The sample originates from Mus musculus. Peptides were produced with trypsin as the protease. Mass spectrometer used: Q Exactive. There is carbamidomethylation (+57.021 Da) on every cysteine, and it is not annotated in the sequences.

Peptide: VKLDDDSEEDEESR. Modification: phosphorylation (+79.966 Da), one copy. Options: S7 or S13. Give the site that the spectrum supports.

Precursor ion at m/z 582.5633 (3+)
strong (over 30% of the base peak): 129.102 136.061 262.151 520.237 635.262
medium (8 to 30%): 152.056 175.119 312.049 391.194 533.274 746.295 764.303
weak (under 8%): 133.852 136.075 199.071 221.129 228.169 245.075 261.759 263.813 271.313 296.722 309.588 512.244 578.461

A fit to y2 at 262.151, y4 at 520.237 and y5 at 635.262 is obtained with S7 and not with S13. The modification is located at S7, i.e. VKLDDDS[Phospho]EEDEESR.

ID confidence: very strong
Peak labels: 175.119 y1; 262.151 y2; 391.194 y3; 520.237 y4; 635.262 y5; 764.303 y6; 228.169 b2; 746.295 y6-H2O; 245.075 internal ED